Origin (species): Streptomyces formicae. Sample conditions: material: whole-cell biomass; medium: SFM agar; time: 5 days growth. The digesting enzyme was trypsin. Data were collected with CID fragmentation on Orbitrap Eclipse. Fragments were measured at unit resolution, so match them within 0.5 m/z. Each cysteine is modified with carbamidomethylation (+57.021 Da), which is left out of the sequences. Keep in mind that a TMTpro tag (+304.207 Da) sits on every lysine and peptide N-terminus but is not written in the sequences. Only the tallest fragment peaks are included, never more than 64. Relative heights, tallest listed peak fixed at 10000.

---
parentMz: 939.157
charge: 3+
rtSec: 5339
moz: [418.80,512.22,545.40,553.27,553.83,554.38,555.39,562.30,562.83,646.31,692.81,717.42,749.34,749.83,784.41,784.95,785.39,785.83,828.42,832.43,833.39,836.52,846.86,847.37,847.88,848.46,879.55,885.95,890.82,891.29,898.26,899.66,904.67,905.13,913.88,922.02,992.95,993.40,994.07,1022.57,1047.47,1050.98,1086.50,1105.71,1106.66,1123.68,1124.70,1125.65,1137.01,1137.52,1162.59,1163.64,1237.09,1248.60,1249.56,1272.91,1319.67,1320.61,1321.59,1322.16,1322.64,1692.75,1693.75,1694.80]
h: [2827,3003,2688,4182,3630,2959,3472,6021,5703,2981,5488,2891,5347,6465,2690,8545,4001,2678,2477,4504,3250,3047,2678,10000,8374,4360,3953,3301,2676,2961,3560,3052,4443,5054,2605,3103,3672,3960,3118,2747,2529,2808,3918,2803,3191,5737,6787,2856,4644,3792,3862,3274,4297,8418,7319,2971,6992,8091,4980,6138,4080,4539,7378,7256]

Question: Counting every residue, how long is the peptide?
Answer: The peptide has 23 residues.

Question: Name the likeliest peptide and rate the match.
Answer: HLPIAWTPYLASDDVDATAEAVR
Confidence in the match: 99%
Alternatives: none

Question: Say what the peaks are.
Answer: 418.80 b5++, 545.40 y5, 555.39 b2, 562.30 b7++, 646.31 y6, 717.42 y7, 784.41 b11++, 828.42 b12++, 832.43 y8, 836.52 b5, 847.37 y16++, 885.95 b13++, 992.95 b15++, 1022.57 b6, 1105.71 b7-H2O, 1123.68 b7, 1248.60 y12, 1249.56 y12 iso1, 1319.67 y13, 1692.75 y16